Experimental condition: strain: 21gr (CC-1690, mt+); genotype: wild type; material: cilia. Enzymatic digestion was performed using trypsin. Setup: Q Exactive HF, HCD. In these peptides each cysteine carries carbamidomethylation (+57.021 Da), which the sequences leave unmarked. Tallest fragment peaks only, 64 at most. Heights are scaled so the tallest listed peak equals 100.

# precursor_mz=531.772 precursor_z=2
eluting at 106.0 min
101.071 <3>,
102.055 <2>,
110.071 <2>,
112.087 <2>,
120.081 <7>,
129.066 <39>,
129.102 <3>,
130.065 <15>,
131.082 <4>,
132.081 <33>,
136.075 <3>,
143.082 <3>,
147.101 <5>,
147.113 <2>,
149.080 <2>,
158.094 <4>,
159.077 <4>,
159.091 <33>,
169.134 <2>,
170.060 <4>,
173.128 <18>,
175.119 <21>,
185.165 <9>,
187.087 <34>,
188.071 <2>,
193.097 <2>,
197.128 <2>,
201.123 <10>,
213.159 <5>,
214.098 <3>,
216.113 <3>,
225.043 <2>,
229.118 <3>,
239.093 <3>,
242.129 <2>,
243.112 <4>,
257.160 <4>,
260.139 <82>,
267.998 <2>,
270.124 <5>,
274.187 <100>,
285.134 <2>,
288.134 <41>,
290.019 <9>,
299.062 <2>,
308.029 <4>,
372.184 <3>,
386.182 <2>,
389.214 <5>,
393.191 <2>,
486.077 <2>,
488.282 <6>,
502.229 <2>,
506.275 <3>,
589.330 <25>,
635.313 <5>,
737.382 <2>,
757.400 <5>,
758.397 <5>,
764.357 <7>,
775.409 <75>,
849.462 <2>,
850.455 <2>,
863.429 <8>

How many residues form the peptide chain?
Its length is 8 residues.

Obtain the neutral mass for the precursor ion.
The neutral mass is 1061.529 Da, from (m/z − 1.00728) × 2.

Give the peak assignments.
112.087 immonium R-NH3 | 158.094 y1-NH3+ | 159.091 immonium W | 173.128 TV-CO internal | 175.119 y1+ | 201.123 TV internal | 257.160 y2-NH3+ | 260.139 a2+ | 270.124 b2-H2O+ | 274.187 y2+ | 288.134 b2+ | 372.184 y3-NH3+ | 389.214 y3+ | 488.282 y4+ | 502.229 WTVD internal | 589.330 y5+ | 757.400 y6-H2O+ | 775.409 y6+

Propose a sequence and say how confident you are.
TWWTVDVR
Confidence in the match: confident, 99%

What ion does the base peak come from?
The identity of the m/z 274.187 peak is y2+: the last 2 residues (VR), charge 1+.

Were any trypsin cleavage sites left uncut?
None were missed.

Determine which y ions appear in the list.
y1, y2, y3, y4, y5 and y6.

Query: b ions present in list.
b2.